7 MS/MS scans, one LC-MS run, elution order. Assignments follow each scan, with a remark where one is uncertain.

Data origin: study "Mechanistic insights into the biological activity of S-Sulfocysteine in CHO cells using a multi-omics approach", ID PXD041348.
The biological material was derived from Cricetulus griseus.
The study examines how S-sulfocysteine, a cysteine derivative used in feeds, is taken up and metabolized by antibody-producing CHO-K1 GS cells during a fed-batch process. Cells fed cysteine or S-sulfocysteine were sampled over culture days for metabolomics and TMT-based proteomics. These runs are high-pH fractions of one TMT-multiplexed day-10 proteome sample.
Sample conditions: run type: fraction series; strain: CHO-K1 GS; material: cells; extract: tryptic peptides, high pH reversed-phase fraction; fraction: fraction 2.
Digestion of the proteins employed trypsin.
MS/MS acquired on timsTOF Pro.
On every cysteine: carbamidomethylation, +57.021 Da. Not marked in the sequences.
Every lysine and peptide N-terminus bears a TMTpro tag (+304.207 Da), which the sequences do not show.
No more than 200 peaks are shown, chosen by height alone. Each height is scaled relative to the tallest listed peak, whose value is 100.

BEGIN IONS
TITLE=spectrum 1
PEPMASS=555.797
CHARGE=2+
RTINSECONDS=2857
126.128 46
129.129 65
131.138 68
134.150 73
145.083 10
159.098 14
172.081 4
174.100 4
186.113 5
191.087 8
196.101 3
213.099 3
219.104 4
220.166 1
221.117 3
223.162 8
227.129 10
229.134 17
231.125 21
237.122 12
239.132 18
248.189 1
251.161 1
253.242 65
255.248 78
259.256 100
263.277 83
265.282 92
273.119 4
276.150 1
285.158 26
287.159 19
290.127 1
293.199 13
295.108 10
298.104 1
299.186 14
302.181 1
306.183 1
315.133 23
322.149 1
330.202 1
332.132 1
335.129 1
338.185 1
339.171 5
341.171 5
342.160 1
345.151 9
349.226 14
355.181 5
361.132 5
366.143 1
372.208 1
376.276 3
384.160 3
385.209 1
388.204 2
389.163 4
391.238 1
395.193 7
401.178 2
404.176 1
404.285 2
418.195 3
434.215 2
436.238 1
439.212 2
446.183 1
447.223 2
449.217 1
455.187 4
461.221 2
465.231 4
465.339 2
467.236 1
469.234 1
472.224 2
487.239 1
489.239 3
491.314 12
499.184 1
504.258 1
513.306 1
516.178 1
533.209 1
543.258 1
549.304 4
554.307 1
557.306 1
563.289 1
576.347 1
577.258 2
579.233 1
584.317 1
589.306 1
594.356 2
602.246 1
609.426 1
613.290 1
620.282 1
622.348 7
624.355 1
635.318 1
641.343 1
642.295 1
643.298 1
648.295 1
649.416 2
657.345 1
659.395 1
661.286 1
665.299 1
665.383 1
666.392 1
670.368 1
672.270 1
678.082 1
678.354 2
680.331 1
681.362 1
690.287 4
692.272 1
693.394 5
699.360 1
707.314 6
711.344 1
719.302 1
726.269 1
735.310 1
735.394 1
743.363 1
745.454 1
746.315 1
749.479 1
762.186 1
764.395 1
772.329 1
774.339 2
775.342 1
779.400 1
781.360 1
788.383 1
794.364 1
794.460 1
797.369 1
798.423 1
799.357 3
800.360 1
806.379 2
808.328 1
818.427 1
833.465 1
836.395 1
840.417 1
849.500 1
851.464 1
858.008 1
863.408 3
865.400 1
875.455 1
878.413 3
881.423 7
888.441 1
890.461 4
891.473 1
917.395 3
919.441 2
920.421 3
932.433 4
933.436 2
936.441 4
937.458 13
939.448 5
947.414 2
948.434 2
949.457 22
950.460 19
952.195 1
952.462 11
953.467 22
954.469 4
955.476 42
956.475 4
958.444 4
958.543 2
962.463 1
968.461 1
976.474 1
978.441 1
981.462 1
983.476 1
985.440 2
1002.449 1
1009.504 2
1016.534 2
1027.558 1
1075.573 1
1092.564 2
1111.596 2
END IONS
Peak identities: 126.128 = tag reporter, 129.129 = tag reporter, 131.138 = tag reporter, 134.150 = tag reporter, 273.119 = y2-NH3, 345.151 = y6-H2O^2+, 401.178 = y3-NH3, 404.285 = b1, 472.224 = y4-NH3, 489.239 = y4, 491.314 = b2, 594.356 = a3, 620.282 = y5, 622.348 = b3, 690.287 = y6-NH3, 693.394 = b4, 707.314 = y6, 919.441 = b6-NH3
Match: VSMAQDR 0.90

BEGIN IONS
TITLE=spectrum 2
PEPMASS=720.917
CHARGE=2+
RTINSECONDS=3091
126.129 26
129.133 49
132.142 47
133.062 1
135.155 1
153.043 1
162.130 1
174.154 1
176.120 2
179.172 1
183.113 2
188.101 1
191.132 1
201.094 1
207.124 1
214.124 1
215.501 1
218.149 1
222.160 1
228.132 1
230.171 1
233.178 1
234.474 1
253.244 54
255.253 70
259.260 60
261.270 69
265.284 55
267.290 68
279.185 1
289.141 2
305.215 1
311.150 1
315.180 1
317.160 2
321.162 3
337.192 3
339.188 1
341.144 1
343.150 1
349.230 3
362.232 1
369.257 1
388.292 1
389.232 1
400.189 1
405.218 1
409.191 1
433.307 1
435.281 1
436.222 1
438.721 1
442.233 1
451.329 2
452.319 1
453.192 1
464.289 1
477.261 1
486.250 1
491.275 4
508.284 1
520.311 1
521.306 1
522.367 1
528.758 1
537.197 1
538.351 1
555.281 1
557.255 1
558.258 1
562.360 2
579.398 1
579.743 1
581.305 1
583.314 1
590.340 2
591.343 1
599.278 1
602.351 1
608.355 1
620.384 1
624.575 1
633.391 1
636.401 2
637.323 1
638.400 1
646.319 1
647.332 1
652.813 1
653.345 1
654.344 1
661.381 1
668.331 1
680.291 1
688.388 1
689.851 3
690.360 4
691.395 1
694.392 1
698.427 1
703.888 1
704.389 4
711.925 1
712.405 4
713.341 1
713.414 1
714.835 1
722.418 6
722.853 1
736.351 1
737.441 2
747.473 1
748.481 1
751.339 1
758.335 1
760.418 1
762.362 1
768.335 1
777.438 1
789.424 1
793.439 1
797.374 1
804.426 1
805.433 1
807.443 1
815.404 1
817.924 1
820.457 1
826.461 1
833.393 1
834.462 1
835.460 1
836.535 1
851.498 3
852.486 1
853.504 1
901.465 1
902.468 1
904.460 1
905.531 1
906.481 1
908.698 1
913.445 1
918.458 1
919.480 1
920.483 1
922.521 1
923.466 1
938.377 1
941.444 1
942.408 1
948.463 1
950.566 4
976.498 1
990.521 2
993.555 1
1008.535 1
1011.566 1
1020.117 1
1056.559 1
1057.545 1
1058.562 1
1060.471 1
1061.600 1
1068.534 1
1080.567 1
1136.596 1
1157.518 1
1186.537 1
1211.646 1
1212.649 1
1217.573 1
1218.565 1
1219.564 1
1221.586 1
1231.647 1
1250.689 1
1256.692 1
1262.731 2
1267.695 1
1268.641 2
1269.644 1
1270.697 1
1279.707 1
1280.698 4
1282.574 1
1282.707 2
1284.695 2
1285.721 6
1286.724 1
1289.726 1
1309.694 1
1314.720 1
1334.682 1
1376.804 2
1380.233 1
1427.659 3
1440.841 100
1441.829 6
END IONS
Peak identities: 126.129 = tag reporter, 129.133 = tag reporter, 132.142 = tag reporter, 135.155 = tag reporter, 305.215 = tag ion, 362.232 = b1, 433.307 = y1-H2O, 491.275 = b2, 522.367 = y2, 562.360 = a3, 590.340 = b3, 591.343 = b3 isotope, 636.401 = y3, 704.389 = b4, 711.925 = p-H2O^2+, 712.405 = p-NH3^2+, 737.441 = y4, 777.438 = a5, 805.433 = b5, 834.462 = y5-NH3, 835.460 = y5-NH3 isotope, 851.498 = y5, 901.465 = b6-H2O, 902.468 = b6-H2O isotope, 919.480 = b6, 920.483 = b6 isotope, 950.566 = y6, 990.521 = b7, 1061.600 = y7-H2O
Match: GEVNTNAK 0.90

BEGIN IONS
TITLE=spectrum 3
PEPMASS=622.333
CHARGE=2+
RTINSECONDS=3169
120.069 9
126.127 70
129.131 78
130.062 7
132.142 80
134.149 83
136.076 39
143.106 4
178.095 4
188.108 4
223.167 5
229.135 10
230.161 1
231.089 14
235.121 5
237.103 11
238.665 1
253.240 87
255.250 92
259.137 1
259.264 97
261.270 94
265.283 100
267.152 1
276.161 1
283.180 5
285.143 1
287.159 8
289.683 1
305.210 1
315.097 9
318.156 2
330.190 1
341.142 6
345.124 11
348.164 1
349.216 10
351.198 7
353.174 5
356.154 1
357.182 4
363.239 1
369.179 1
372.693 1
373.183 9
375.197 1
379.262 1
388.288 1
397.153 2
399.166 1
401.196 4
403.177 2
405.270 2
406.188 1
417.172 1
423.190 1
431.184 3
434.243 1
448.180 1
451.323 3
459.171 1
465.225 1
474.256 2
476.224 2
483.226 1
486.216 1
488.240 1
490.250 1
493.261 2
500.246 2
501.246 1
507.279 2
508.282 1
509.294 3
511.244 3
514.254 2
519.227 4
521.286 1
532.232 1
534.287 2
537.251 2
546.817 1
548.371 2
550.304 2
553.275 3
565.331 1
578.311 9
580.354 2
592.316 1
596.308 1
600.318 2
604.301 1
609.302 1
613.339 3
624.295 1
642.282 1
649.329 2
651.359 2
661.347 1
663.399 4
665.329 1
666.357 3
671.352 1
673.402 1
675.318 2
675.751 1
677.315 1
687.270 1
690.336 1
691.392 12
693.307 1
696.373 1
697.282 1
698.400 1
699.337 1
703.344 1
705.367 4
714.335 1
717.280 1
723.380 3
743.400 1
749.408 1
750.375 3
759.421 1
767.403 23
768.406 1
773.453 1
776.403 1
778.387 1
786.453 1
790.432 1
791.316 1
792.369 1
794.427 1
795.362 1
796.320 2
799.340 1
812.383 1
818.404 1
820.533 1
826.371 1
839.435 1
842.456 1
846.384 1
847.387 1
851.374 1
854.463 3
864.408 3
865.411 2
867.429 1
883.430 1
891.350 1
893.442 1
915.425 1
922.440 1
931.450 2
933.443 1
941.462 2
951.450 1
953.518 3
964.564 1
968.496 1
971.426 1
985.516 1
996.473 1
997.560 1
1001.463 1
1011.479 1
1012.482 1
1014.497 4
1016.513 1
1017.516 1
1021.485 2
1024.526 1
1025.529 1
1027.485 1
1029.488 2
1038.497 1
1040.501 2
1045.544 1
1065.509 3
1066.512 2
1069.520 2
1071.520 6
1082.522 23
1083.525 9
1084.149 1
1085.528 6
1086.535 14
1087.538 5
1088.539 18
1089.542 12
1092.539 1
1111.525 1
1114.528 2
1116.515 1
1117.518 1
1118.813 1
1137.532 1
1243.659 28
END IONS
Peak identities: 126.127 = tag reporter, 129.131 = tag reporter, 132.142 = tag reporter, 134.149 = tag reporter, 136.076 = imm Y, 259.137 = y2-NH3, 373.183 = y3-NH3, 375.197 = y6-H2O^2+, 553.275 = y4, 578.311 = b3, 613.339 = p-H2O^2+, 649.329 = y5-NH3, 663.399 = a4, 666.357 = y5, 691.392 = b4, 749.408 = y6-H2O, 750.375 = y6-NH3, 767.403 = y6, 768.406 = y6 isotope, 854.463 = b5, 864.408 = y7-H2O, 865.411 = y7-H2O isotope, 968.496 = b6, 1243.659 = p
Match: GDTIYNTR 0.90

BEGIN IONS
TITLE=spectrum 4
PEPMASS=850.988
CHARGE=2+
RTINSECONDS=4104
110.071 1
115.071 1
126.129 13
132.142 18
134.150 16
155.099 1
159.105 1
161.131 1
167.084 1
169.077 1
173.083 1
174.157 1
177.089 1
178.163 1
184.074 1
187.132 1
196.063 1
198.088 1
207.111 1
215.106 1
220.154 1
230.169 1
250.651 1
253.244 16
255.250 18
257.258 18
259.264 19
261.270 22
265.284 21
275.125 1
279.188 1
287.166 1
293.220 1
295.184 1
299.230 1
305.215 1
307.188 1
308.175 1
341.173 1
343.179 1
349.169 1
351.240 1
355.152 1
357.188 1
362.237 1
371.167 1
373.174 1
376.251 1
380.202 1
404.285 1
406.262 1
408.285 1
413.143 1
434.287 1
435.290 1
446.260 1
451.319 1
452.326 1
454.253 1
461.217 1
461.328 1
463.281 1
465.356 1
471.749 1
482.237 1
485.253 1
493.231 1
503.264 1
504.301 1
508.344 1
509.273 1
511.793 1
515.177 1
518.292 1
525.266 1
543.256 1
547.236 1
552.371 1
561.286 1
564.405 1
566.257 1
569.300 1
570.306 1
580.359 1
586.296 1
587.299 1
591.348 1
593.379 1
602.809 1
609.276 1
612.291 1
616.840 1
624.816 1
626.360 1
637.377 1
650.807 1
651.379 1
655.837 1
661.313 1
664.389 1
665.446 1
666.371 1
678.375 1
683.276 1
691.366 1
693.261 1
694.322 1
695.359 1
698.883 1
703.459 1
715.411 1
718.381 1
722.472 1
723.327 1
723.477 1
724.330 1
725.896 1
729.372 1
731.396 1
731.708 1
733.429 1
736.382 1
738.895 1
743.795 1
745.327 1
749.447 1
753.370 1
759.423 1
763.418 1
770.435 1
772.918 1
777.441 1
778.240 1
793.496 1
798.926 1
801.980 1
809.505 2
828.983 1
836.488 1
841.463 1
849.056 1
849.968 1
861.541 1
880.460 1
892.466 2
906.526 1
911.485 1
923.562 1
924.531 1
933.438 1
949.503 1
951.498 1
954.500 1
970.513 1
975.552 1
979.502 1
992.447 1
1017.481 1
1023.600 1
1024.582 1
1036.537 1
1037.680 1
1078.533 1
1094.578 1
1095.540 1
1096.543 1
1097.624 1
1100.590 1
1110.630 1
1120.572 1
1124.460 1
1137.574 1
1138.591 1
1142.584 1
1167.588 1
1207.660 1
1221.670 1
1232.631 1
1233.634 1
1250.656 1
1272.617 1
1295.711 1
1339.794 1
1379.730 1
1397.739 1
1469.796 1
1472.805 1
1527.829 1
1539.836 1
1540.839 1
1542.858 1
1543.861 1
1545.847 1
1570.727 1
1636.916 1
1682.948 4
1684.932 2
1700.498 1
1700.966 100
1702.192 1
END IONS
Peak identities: 126.129 = tag reporter, 132.142 = tag reporter, 134.150 = tag reporter, 305.215 = tag ion, 406.262 = b1, 451.319 = y1, 452.326 = y1 isotope, 454.253 = y6-NH3^2+, 463.281 = b2, 564.405 = y2, 665.446 = y3, 678.375 = b4, 722.472 = y4, 723.477 = y4 isotope, 749.447 = a5, 777.441 = b5, 809.505 = y5, 892.466 = b6, 906.526 = y6-H2O, 924.531 = y6, 979.502 = b7, 1023.600 = y7, 1110.630 = y8, 1137.574 = b9, 1221.670 = y9-NH3, 1232.631 = b10-H2O, 1233.634 = b10-H2O isotope, 1250.656 = b10, 1295.711 = y10, 1700.966 = p
Match: TGQSVDSGTIK 0.90

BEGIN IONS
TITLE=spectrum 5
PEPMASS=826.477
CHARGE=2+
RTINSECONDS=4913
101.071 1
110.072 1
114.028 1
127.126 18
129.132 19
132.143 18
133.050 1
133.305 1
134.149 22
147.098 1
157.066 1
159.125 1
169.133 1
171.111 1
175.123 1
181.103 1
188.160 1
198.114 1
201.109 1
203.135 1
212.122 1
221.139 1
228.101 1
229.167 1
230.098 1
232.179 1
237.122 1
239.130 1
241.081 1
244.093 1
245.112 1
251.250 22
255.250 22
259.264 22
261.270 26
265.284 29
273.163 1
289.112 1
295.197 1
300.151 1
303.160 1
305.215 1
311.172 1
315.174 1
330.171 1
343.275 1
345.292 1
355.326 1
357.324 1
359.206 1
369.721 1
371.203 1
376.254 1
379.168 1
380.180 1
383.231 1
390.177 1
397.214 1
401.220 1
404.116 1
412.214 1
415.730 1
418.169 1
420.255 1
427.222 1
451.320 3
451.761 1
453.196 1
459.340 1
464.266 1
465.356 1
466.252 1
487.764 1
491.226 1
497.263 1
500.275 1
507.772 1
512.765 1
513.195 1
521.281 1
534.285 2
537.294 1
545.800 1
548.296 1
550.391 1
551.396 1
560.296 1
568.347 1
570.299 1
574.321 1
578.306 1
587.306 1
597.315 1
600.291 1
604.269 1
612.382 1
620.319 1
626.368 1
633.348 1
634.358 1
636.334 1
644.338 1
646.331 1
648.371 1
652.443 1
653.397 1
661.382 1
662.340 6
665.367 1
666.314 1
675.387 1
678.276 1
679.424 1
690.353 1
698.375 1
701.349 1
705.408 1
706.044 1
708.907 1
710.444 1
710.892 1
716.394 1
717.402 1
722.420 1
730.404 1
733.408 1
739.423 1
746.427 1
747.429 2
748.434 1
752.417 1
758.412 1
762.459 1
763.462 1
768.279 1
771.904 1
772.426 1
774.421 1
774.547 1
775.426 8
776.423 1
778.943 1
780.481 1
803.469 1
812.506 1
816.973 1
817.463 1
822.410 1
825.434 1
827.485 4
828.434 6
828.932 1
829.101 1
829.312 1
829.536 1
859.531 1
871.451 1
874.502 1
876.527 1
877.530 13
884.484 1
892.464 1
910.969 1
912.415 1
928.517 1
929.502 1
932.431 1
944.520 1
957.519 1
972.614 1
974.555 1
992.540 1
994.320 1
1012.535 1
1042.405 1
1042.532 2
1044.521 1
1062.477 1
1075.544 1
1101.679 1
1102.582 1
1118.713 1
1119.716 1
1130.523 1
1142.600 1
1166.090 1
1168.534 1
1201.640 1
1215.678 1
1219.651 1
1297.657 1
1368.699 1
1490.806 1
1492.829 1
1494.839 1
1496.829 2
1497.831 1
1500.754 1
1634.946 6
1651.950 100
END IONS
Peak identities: 101.071 = imm Q, 127.126 = tag reporter, 129.132 = tag reporter, 132.143 = tag reporter, 134.149 = tag reporter, 305.215 = tag ion, 451.320 = y1, 534.285 = b2, 550.391 = y2, 551.396 = y2 isotope, 644.338 = b3-H2O, 662.340 = b3, 679.424 = y3, 747.429 = a4, 748.434 = a4 isotope, 775.426 = b4, 776.423 = b4 isotope, 780.481 = y4, 877.530 = y5, 1201.640 = b8, 1215.678 = y8-H2O, 1651.950 = p
Match: NDQIPTEVK 0.90

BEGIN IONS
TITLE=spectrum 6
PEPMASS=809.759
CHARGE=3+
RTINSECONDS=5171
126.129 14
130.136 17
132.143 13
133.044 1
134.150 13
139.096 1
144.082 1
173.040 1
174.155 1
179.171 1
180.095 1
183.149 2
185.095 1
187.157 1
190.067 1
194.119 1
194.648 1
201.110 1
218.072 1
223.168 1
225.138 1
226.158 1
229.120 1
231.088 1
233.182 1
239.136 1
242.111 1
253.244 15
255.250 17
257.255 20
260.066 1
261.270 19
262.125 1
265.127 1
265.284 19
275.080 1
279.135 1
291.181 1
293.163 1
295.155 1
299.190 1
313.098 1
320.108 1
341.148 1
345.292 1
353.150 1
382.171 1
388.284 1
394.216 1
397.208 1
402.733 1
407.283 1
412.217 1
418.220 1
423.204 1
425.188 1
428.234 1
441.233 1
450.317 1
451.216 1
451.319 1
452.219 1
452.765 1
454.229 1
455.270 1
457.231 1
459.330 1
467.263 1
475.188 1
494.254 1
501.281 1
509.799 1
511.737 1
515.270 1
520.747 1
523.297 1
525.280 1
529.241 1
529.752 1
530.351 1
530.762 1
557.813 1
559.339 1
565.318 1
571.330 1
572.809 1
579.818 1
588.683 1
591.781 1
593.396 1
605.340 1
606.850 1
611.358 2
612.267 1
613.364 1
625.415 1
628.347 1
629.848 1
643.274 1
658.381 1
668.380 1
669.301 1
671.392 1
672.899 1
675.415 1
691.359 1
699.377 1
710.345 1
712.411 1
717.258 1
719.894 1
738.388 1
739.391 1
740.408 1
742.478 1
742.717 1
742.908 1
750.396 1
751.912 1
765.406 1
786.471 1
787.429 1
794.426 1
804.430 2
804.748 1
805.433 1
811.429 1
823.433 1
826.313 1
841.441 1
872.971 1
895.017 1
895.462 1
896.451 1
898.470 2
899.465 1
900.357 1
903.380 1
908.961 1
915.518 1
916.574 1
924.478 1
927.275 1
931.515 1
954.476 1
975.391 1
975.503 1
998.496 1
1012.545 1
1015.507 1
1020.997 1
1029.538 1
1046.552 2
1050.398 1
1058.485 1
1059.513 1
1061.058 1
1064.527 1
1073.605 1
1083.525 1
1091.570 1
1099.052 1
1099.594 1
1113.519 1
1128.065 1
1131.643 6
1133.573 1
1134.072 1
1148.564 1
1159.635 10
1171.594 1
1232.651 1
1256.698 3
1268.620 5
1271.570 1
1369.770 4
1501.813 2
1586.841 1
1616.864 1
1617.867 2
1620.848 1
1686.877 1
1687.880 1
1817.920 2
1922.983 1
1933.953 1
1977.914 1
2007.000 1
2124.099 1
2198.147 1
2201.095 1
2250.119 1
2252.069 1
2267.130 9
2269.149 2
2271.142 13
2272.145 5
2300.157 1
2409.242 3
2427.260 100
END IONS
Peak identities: 126.129 = tag reporter, 130.136 = tag reporter, 132.143 = tag reporter, 133.044 = imm C(cam), 134.150 = tag reporter, 394.216 = b4-NH3^2+, 402.733 = b4^2+, 412.217 = y4-H2O^2+, 451.319 = y1, 515.270 = b6-NH3^2+, 520.747 = y6-H2O^2+, 529.752 = y6^2+, 571.330 = b7-H2O^2+, 611.358 = y2, 658.381 = b3-NH3, 675.415 = b3, 691.359 = y9^2+, 740.408 = y3, 765.406 = b10^2+, 787.429 = b4-NH3, 823.433 = y4-H2O, 841.441 = y4, 898.470 = y5, 908.961 = b13^2+, 1029.538 = b6-NH3, 1046.552 = b6, 1058.485 = y6, 1131.643 = a7, 1159.635 = b7, 1171.594 = y7, 1256.698 = b8, 1268.620 = y8, 1369.770 = b9, 1586.841 = b11, 1687.880 = b12, 2427.260 = p
Match: DRVEQNLPLCGTECK 0.90

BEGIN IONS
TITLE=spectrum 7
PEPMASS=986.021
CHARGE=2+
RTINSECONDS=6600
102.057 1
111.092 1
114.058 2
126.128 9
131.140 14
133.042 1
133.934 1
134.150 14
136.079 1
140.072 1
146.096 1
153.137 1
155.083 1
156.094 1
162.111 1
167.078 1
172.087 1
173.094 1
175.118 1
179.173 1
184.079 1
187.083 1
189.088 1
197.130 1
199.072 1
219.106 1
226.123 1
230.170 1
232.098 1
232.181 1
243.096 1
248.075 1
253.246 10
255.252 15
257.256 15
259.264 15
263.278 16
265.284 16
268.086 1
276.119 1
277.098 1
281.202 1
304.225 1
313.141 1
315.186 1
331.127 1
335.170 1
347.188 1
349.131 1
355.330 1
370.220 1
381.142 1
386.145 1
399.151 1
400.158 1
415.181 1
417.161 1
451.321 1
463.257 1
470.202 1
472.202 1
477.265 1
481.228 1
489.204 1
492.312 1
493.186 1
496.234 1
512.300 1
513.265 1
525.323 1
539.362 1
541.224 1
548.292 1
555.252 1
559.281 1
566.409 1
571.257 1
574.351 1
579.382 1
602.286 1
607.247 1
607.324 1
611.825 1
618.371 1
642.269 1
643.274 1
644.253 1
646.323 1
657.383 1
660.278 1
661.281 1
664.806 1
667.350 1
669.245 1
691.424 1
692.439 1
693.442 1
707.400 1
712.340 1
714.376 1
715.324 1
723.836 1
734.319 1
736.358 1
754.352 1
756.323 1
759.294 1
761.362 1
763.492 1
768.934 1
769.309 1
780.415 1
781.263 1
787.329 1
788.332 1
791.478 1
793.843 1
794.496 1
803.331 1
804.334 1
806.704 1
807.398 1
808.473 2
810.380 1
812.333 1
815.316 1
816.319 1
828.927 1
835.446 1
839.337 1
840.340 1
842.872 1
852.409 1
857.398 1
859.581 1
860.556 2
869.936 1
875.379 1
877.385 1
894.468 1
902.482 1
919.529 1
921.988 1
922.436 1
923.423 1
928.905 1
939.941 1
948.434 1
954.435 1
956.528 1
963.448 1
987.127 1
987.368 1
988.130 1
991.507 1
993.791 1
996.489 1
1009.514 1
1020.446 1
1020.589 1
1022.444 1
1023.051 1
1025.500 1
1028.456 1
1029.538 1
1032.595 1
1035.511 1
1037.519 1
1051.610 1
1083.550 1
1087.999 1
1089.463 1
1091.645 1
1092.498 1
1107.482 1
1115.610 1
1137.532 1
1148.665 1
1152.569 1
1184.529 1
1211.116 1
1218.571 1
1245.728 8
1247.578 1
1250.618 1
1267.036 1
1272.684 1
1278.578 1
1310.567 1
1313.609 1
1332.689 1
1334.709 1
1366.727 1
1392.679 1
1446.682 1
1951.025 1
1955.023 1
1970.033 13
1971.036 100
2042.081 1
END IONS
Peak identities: 126.128 = tag reporter, 131.140 = tag reporter, 134.150 = tag reporter, 451.321 = y1, 477.265 = b2, 548.292 = b3, 736.358 = b5, 807.398 = b6, 808.473 = y4, 922.436 = b7, 1032.595 = y6-NH3, 1035.511 = b8, 1278.578 = b10, 1366.727 = y9, 1971.036 = p
Match: GDAGMADIQDLEK 0.60